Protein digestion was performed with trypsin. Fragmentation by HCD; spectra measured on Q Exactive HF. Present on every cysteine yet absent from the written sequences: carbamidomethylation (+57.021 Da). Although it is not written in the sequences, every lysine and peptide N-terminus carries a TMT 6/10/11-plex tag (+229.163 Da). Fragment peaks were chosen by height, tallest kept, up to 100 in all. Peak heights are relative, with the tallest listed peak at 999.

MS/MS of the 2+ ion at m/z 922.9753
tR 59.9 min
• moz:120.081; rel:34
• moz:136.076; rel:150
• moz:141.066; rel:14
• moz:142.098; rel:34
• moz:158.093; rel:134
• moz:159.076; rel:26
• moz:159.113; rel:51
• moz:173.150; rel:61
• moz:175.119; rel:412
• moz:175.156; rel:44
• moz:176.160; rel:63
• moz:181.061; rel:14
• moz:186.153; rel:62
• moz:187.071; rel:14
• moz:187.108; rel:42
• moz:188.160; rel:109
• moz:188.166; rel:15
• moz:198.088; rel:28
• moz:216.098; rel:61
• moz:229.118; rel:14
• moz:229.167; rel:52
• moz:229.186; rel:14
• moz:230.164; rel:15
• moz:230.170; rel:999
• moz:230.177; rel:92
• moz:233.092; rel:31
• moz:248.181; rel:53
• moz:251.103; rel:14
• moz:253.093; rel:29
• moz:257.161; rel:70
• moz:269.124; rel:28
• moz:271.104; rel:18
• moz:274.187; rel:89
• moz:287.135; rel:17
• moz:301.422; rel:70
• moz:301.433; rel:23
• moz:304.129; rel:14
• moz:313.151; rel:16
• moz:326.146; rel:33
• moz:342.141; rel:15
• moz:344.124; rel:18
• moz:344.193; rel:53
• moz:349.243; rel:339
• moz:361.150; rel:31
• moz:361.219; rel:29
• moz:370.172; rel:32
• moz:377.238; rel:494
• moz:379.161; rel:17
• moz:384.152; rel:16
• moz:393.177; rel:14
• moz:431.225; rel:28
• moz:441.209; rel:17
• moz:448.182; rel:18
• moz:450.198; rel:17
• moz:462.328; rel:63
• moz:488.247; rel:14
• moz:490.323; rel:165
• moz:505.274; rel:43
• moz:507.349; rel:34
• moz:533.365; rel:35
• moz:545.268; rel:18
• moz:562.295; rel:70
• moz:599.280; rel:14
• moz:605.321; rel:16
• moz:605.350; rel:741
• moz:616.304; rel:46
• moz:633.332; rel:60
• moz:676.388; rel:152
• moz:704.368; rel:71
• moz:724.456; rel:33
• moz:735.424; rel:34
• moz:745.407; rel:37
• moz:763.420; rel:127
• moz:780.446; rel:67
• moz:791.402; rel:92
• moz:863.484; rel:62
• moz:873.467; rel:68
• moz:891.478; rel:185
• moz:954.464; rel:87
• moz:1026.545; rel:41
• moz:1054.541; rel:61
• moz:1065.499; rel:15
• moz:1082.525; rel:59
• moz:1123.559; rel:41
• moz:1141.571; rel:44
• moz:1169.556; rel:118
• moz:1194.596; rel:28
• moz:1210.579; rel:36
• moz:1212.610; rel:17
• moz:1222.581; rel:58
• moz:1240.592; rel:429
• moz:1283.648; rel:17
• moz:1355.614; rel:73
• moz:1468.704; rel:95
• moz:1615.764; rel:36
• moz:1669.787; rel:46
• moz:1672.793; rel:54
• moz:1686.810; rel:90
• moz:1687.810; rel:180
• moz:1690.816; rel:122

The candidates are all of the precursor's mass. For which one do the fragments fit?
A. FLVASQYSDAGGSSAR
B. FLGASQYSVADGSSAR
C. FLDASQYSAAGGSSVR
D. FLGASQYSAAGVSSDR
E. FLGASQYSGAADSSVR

Choice C, FLDASQYSAAGGSSVR.

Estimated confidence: 0.99
Peak annotations:
120.08  imm(F)
136.08  imm(Y)
141.07  internal AS-H2O
158.09  y1-NH3+
159.08  internal AS
159.11  internal SV-CO
175.12  y1+
187.07  internal DA
187.11  internal SV
198.09  internal SQ-H2O
216.10  internal SQ
229.12  internal LD
230.17  cleaved tag
233.09  internal YS-H2O
251.10  internal YS
257.16  y2-NH3+
269.12  internal ASQ-H2O
274.19  y2+
287.14  internal ASQ
344.19  y3-NH3+
349.24  a1+
361.15  internal SQY-H2O
361.22  y3+
377.24  b1+
379.16  internal SQY
393.18  internal YSAA
431.23  y4-NH3+
450.20  internal ASQY
462.33  a2+
488.25  y5-NH3+
490.32  b2+
505.27  y5+
545.27  y6-NH3+
562.30  y6+
605.35  b3+
616.30  y7-NH3+
633.33  y7+
676.39  b4+
704.37  y8+
735.42  a5+
745.41  b5-H2O+
763.42  b5+
791.40  y9+
863.48  a6+
873.47  b6-H2O+
891.48  b6+
954.46  y10+
1026.55  a7+
1054.54  b7+
1065.50  y11-NH3+
1082.53  y11+
1123.56  b8-H2O+
1141.57  b8+
1169.56  y12+
1194.60  b9-H2O+
1212.61  b9+
1222.58  y13-H2O+
1240.59  y13+
1283.65  b10+
1355.61  y14+
1468.70  y15+